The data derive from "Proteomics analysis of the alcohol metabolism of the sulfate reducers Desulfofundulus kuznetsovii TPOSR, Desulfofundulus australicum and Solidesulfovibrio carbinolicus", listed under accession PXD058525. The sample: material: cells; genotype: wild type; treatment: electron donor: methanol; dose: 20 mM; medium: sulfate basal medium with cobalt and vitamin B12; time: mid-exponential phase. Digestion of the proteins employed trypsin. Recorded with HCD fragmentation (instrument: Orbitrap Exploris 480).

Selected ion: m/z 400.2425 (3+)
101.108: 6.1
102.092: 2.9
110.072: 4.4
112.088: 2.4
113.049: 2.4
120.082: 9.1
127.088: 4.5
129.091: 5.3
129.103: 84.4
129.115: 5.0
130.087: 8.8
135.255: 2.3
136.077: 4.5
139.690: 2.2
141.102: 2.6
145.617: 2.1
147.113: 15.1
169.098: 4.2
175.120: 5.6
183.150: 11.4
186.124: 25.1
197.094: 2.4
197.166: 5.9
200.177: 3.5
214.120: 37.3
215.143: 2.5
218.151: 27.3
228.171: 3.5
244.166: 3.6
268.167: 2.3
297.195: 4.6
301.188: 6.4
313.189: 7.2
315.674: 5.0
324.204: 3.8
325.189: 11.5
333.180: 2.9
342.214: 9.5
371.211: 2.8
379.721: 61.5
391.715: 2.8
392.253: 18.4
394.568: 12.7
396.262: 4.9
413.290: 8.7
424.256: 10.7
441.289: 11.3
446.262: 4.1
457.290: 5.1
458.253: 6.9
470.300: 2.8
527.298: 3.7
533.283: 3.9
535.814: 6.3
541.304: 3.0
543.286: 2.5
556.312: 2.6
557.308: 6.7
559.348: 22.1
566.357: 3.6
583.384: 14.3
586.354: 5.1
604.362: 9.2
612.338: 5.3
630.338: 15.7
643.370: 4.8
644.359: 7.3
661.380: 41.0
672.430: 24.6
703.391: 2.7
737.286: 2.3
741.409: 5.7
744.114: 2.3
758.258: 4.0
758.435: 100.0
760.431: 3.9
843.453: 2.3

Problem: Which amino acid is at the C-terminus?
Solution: That is lysine (K).

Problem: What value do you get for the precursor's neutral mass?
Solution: It is 1197.706 Da, since (m/z − 1.00728) × 3 gives that value.

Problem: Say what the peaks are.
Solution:
y1 147.113
y3 301.188
y4 457.290
y5 604.362
y6 661.380
y7 758.435
y7^2 379.721
y10^2 535.814
b2 228.171
b3 342.214
y1-18 129.103
y1-17 130.087
y2-18 186.124
y6-17 644.359
y7-17 741.409
y7-17^2 371.211
y10-17^2 527.298
b3-18 324.204
b3-17 325.189
b4-17 424.256
a1 101.108
a2 200.177
prec-17^3 394.568
int(VN) 214.120
int(VNV) 313.189
int(PGFR) 458.253
imm(R-17) 112.088
imm(F) 120.082
imm(R) 129.115

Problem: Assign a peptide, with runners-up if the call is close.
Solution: {"KVNVPGFRPGK": "99%"}

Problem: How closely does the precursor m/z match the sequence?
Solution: The m/z should be 400.2400 in theory, so the error is +6.2 ppm.

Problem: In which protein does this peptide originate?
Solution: Trigger factor (tig, A0A1M4X173, Desulfofundulus australicus), residues 38 to 48; it is shared, with other genes numbering 2.

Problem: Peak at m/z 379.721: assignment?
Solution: The peak at m/z 379.721 belongs to y7^2, i.e. the last 7 residues (PGFRPGK), charge 2+.

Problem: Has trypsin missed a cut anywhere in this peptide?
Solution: Yes; the enzyme missed 1, after K1.